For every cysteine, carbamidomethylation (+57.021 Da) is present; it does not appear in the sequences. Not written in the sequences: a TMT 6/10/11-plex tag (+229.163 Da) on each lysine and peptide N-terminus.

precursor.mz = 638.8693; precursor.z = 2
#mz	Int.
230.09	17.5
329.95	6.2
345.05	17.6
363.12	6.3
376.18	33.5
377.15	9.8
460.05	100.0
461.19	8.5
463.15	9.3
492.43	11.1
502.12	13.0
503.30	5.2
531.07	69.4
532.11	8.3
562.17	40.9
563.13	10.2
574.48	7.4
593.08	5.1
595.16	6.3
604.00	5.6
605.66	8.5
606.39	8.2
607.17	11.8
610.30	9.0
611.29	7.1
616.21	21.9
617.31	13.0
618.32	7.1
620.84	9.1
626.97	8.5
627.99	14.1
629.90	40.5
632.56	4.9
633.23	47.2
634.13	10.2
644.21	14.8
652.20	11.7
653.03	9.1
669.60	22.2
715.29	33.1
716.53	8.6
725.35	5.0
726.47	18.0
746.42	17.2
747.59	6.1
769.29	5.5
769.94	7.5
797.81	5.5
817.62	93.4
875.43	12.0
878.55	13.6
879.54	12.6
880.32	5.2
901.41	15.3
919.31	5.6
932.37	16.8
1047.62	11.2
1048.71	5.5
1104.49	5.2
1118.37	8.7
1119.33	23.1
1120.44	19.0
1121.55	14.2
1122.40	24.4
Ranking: {"DDAIAWK": "85%", "DDALAWK": "15%"}
The I/L forms fit the peaks equally well.
Elemental formula: C53[13C]8H95N11[15N]2O16
Calculated mass: 1275.7229 Da
Error: +0.9 ppm
Bonds covered: 6 of 6
Residues the ladder does not order: none
Matched peaks for the first candidate: [(376.18, "y1"), (562.17, "y2"), (633.23, "y3"), (746.42, "y4"), (817.62, "y5"), (932.37, "y6"), (345.05, "b1"), (460.05, "b2"), (531.07, "b3"), (644.21, "b4"), (715.29, "b5"), (901.41, "b6"), (616.21, "y3-NH3 or a4"), (629.90, "prec-H2O++"), (377.15, "y1 iso1"), (461.19, "b2 iso1"), (532.11, "b3 iso1"), (563.13, "y2 iso1"), (634.13, "y3 iso1"), (747.59, "y4 iso1")]

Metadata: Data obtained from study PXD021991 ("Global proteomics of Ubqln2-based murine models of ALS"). The study's record names Homo sapiens and Mus musculus. Experimental condition: material: hippocampus; tmt channels: Ubqln2 knockout and wild type littermates mixed; method: TMT10-plex SPS-MS3, Orbitrap Fusion; fraction: 4. Cleavage enzyme: trypsin. Fragmentation used: CID. Fragment m/z values are accurate only to about 0.5.